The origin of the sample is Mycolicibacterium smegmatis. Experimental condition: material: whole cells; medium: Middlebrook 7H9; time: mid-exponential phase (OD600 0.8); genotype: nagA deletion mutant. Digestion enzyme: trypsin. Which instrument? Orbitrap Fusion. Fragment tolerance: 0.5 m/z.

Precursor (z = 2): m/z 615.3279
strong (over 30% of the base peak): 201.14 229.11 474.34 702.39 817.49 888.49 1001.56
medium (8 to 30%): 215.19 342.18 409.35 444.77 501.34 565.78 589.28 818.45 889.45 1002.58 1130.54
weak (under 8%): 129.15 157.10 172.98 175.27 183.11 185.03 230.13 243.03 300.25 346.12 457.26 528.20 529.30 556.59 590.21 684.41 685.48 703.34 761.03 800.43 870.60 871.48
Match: VEIADIDNRGK (0.99)
Modified residues: none | Elemental formula: C51H88N16O19 | Calculated monoisotopic mass: 1228.6412 Da | Precursor mass error: +0.1 ppm | Backbone bonds with an ion: 7 of 10 | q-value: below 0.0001 | Protein: Polyribonucleotide nucleotidyltransferase (pnp, A0QVQ5) | Taxon: Mycolicibacterium smegmatis
Ion assignments:
y(1)-H2O	129.15
a(2)	201.14
b(2)	229.11
b(3)	342.18
y(7)^2	409.35
y(8)^2	444.77
y(4)-NH3	457.26
y(4)	474.34
y(9)^2	501.34
b(5)	528.20
y(10)^2	565.78
y(5)	589.28
y(5) iso1	590.21
y(6)-H2O	684.41
y(6)-NH3	685.48
y(6)	702.39
y(6) iso1	703.34
y(7)-NH3	800.43
y(7)	817.49
y(7) iso1	818.45
y(8)-NH3	871.48
y(8)	888.49
y(8) iso1	889.45
y(9)	1001.56
y(9) iso1	1002.58
y(10)	1130.54